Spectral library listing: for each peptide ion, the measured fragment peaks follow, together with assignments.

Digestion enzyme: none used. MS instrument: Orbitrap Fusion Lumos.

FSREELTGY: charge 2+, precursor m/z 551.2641
pk 104.070 16,
pk 110.071 17,
pk 116.070 19,
pk 120.081 81 <imm. F>,
pk 129.102 114,
pk 132.102 45,
pk 136.062 26,
pk 136.075 337 <imm. Y>,
pk 152.056 23,
pk 155.117 69,
pk 157.133 15,
pk 159.076 38 <int(TG)>,
pk 165.054 68,
pk 173.128 32,
pk 182.081 309 <y1>,
pk 183.112 32,
pk 185.128 19,
pk 187.144 19 <int(LT-CO)>,
pk 193.097 113,
pk 195.112 18,
pk 201.123 18,
pk 215.139 16 <int(LT)>,
pk 226.118 28,
pk 239.102 290 <y2>,
pk 295.164 40,
pk 308.108 27,
pk 340.149 43 <y3>,
pk 344.160 15,
pk 377.224 20,
pk 383.734 46,
pk 432.215 24 <b7++>,
pk 437.723 20,
pk 448.130 18,
pk 571.354 163,
pk 621.300 33 <a5>,
pk 649.292 221 <b5>,
pk 668.407 437,
pk 734.381 141 <a6>,
pk 752.437 16,
pk 753.440 75,
pk 762.376 293 <b6>,
pk 765.459 999,
pk 772.227 27,
pk 773.378 18,
pk 783.376 23,
pk 789.252 34,
pk 789.350 16,
pk 819.393 135,
pk 835.429 156 <a7>,
pk 845.412 149 <b7-H2O>,
pk 850.385 17 <y7-NH3>,
pk 859.490 25,
pk 863.423 390 <b7>,
pk 876.422 55,
pk 892.451 47 <a8>,
pk 902.430 70 <b8-H2O>,
pk 916.502 18,
pk 920.444 370 <b8>,
pk 954.451 29 <y8>,
pk 972.580 28,
pk 1020.731 15,
pk 1039.478 56,
pk 1083.509 34,
pk 1101.654 156
How sure: 99%